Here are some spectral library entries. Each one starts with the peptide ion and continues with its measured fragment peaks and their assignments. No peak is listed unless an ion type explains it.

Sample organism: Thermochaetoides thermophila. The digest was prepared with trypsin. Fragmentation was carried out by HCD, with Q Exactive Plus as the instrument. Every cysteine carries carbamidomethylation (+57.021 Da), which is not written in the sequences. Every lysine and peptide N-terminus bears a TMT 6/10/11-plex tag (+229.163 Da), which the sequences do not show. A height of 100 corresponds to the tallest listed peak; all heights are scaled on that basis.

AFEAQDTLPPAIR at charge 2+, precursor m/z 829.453
175.1184 63 y1
230.1695 100 whole tag
266.1492 11 internal PPA
273.2115 28 a1
301.2065 55 b1
379.2328 10 internal LPPA
420.2806 10 a2
448.2733 23 b2
536.3178 49 y5-NH3
549.3216 12 a3
553.3448 59 y5
577.3167 42 b3
648.3539 22 b4
666.4280 16 y6
767.4756 95 y7
776.4125 19 b5
820.4527 16 parent-H2O++
820.9544 25 parent-H2O++ 13C
882.5015 16 y8
891.4405 96 b6
974.4785 17 b7-H2O
992.4836 57 b7
1010.5624 20 y9
1077.5746 14 a8
1081.5989 41 y10
1087.5602 13 b8-H2O
1088.5592 14 b8-H2O 13C
1105.5702 60 b8
1210.6367 23 y11
1357.7098 31 y12
Est. probability: 99%

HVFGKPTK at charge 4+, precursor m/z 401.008
110.0711 2 immonium H
120.0806 36 immonium F
184.1179 11 b1++
230.1698 80 whole tag
233.6517 2 b2++
287.6910 8 y3++
335.6964 3 b4++
339.2334 17 a1
343.2195 2 b5+++
367.2283 100 b1
376.2748 25 y1
387.2907 2 internal GK-CO
415.2858 15 internal GK
438.3019 5 a2
459.3121 2 y2-H2O
466.2939 28 b2
477.3226 31 y2
494.8307 41 y5++
514.3255 14 b5++
562.3547 12 internal FGK
568.3650 28 y6++
574.3752 41 y3
613.3643 2 b3
670.3868 2 b4
Est. probability: 99%

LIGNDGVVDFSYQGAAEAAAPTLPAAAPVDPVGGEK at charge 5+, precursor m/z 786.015
120.0806 24 immonium F
136.0753 18 immonium Y
169.0968 14 internal AP
169.1333 20 internal PV-CO
197.1278 11 internal PV
201.0866 7 internal AE
213.0865 7 internal DP
230.1696 22 whole tag
235.1068 6 internal FS
240.1339 26 internal AAP
254.1491 7 internal PVG
311.1705 21 internal AAAP
312.1544 31 internal PVD
343.2531 12 b1
376.2747 52 y1
408.2459 16 y6++
456.3380 12 b2
505.3170 11 y2
562.3385 22 y3
563.8174 13 y9++
619.3600 100 y4
718.4291 17 y5
718.8978 10 y13++
742.4282 15 b5
799.4503 70 b6
815.4816 73 y6
870.5261 11 a7
898.5184 75 b7
930.5081 22 y7
997.5875 27 b8
1112.6135 36 b9
1126.6294 39 y9
1259.6801 13 b10
1328.6992 10 b11-H2O
1346.7114 9 b11
Est. probability: 99%

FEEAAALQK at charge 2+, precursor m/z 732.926
230.1696 100 whole tag
349.2420 9 a1
376.2746 36 y1
377.2372 23 b1
478.2851 7 a2
487.3061 5 y2-NH3
504.3330 30 y2
506.2796 28 b2
607.3282 9 a3
617.4164 26 y3
635.3225 38 b3
688.4545 32 y4
706.3599 34 b4
723.9168 17 parent-H2O++
724.4148 22 parent-NH3++
749.4014 4 a5
759.4904 28 y5
777.3968 42 b5
830.5291 28 y6
848.4342 52 b6
959.5706 25 y7
961.5170 32 b7
1088.6149 24 y8
1089.5835 24 b8
Est. probability: 99%

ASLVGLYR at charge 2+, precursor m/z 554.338
112.0868 5 immonium R-NH3
136.0755 36 immonium Y
157.1083 2 y1-H2O
158.0922 13 y1-NH3
175.1188 63 y1
230.1699 35 whole tag
273.2119 12 a1
301.2069 18 b1
321.1551 34 y2-NH3
338.1814 5 y2
360.2434 3 a2
388.2388 13 b2
434.2385 4 y3-NH3
451.2674 2 y3
473.3279 12 a3
483.3124 2 b3-H2O
491.2610 7 y4-NH3
501.3230 34 b3
508.2876 12 y4
545.3358 17 parent-H2O++
572.3965 5 a4
590.3311 3 y5-NH3
600.3915 31 b4
607.3562 10 y5
657.4130 100 b5
720.4395 8 y6
742.5027 19 a6
770.4973 67 b6
807.4727 30 y7
905.5656 5 a7
933.5611 15 b7
Est. probability: 99%